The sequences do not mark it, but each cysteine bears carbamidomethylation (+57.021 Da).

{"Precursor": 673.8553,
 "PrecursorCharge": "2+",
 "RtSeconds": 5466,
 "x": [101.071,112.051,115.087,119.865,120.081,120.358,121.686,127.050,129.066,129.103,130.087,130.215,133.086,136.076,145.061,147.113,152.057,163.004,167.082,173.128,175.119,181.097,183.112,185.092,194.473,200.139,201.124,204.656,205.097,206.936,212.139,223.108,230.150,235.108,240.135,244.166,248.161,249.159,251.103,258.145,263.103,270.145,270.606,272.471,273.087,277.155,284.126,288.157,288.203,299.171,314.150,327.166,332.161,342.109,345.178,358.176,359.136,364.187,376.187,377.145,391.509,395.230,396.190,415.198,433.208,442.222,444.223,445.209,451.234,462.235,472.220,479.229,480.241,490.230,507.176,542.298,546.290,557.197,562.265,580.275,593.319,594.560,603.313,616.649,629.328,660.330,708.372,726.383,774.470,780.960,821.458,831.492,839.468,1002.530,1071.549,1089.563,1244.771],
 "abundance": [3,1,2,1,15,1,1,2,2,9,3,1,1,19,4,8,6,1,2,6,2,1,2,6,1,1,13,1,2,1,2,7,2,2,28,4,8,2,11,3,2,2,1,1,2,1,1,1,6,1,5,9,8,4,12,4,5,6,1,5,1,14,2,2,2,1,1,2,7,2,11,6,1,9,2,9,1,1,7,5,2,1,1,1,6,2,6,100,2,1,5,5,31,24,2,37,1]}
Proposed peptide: GSISYLPSFFTK (high, 99%)
Modifications: none
Matched intensity: 78%
Protein match: Nuclear receptor corepressor 1 (NCOR1, O75376)
Organism: Homo sapiens
Neutral mass: 1345.696 Da
Order taken from the database: G1-S2
Fragment ions:
| m/z | ion |
|---|---|
| 147.113 | y1 |
| 248.161 | y2 |
| 395.230 | y3 |
| 542.298 | y4 |
| 629.328 | y5 |
| 726.383 | y6 |
| 839.468 | y7 |
| 1002.530 | y8 |
| 1089.563 | y9 |
| 145.061 | b2 |
| 258.145 | b3 |
| 345.178 | b4 |
| 129.103 | y1-H2O |
| 130.087 | y1-NH3 |
| 708.372 | y6-H2O |
| 821.458 | y7-H2O |
| 1071.549 | y9-H2O |
| 593.319 | y10-NH3++ |
| 127.050 | b2-H2O |
| 240.135 | b3-H2O |
| 327.166 | b4-H2O |
| 490.230 | b5-H2O |
| 603.313 | b6-H2O |
| 230.150 | a3 |
| 167.082 | PS-H2O internal |
| 173.128 | SI-CO internal |
| 183.112 | SI-H2O internal |
| 185.092 | PS internal |
| 201.124 | SI internal |
| 223.108 | SY-CO internal |
| 235.108 | SF internal |
| 249.159 | YL-CO internal |
| 251.103 | SY internal |
| 270.145 | SIS-H2O internal |
| 277.155 | YL internal |
| 288.157 | SIS internal |
| 314.150 | PSF-H2O internal |
| 332.161 | PSF internal |
| 364.187 | ISY internal |
| 396.190 | FFT internal |
| 479.229 | PSFF internal |
| 580.275 | PSFFT internal |
| 120.081 | immonium F |
| 136.076 | immonium Y |

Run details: Sample from Homo sapiens. Metastatic castration resistant prostate cancer tissues obtained at rapid autopsy were profiled by phosphoproteomics and integrated with mutational and transcriptomic data to infer activated kinases and signaling networks per patient. Patient pathway profiles were compared with prostate cancer cell lines such as 22Rv1. Precursor fragmentation: HCD.